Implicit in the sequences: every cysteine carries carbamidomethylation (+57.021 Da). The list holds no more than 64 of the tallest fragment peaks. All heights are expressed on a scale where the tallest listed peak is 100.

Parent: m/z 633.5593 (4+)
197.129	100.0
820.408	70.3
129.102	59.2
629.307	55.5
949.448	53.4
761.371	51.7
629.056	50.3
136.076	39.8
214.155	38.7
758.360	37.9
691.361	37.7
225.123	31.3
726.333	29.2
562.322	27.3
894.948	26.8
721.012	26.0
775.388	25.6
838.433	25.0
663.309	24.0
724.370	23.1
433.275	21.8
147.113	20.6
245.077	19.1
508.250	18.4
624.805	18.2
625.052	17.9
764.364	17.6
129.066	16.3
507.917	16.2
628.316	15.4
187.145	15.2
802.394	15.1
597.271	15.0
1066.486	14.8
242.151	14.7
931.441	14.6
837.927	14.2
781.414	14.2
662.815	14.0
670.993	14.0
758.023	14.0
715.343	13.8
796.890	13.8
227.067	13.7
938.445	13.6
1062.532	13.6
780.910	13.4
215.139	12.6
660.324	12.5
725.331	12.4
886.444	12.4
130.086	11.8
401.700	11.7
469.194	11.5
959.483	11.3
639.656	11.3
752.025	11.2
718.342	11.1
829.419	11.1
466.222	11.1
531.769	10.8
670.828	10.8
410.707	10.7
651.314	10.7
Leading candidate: QLEDEQNNLKEQLEEEESAKK
Match confidence: 99%
Calculated mass: 2530.2035 Da; Precursor mass error: +1.8 ppm; Matched intensity: 60%; Bond coverage: 15 of 20; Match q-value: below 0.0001
Peak assignments: y1-18 at 129.102 | y1-17 at 130.086 | y1 at 147.113 | a2 at 214.155 | b2-17 at 225.123 | int(ED-18) at 227.067 | b2 at 242.151 | int(ED) at 245.077 | y7-18^2 at 401.700 | y7^2 at 410.707 | y4 at 433.275 | y8-18^2 at 466.222 | b4-17 at 469.194 | y9^2 at 531.769 | y5 at 562.322 | precursor-18^4 at 629.056 | precursor-17^4 at 629.307 | y16^3 at 639.656 | y11-18^2 at 651.314 | y11^2 at 660.324 | y6 at 691.361 | y18^3 at 721.012 | y12^2 at 724.370 | b12-18^2 at 726.333 | y13^2 at 780.910 | y13^2+i at 781.414 | y7-18 at 802.394 | y7 at 820.408 | y14-17^2 at 829.419 | y14^2 at 837.927 | y14^2+i at 838.433 | y15-17^2 at 886.444 | y15^2 at 894.948 | y8-18 at 931.441 | y8 at 949.448 | y9 at 1062.532 | b9-18 at 1066.486

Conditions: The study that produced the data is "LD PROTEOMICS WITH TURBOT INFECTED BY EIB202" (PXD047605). In terms of species, the sample is from Scophthalmus maximus. Recorded for this sample: material: liver lipid droplets; time: 48 hours post-injection; treatment: PBS injection (control). The peptides result from digestion with trypsin. Fragment spectra were generated by HCD and measured on Q Exactive HF.